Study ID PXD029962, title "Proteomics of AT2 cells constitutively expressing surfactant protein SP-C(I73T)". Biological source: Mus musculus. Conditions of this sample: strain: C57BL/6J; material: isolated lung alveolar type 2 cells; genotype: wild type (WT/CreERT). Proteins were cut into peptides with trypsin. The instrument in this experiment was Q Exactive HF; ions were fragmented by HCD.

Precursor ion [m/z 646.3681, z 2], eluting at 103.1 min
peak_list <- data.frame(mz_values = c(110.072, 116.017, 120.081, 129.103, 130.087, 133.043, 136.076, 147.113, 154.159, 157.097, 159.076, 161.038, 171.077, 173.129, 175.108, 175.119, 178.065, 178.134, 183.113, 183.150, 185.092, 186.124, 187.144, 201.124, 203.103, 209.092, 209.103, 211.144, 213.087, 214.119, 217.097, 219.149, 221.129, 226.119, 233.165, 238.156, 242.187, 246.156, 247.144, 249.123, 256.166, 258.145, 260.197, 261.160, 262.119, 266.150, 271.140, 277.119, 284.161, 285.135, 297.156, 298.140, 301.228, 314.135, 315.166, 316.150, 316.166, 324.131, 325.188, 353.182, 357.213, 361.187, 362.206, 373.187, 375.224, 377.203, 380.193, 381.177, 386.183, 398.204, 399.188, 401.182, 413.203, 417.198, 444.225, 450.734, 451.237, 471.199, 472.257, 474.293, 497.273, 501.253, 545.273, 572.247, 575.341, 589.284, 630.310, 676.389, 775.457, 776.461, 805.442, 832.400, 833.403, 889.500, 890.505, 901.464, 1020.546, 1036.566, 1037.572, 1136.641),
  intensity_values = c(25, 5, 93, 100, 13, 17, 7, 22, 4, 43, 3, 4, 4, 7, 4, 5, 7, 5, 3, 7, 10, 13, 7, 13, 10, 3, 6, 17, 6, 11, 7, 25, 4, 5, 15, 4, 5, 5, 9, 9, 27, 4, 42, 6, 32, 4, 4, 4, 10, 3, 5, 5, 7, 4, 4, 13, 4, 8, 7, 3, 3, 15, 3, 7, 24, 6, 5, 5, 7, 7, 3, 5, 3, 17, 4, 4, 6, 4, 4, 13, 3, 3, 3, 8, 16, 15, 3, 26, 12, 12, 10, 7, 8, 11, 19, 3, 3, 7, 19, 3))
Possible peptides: {"GVVFNVTTVDLK": "secure"}
Precursor error: +2.5 ppm
Backbone bonds with an ion: 10 of 11
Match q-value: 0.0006
Taxon: Mus musculus
Observed mass: 1290.722 Da
Peak annotations: F immonium at 120.081, a2 at 129.103, y1-NH3 at 130.087, y1 at 147.113, b2 at 157.097, int(VT-CO) at 173.129, int(TT-CO) at 175.108, int(VT-H2O) at 183.113, int(TT-H2O) at 185.092, int(NV-CO) at 186.124, int(VT) at 201.124, int(TT) at 203.103, int(NV) at 214.119, int(VF-CO) at 219.149, b3-H2O at 238.156, y2-H2O at 242.187, int(VF) at 247.144, b3 at 256.166, y2 at 260.197, int(FN) at 262.119, int(NVT-H2O) at 297.156, int(TVD-H2O) at 298.140, int(NVT) at 315.166, int(TVD) at 316.150, y3-H2O at 357.213, int(VFN) at 361.187, y3 at 375.224, int(TTVD) at 417.198, y4 at 474.293, y5 at 575.341, y6 at 676.389, y7 at 775.457, y7 M+1 at 776.461, y8 at 889.500, y9 at 1036.566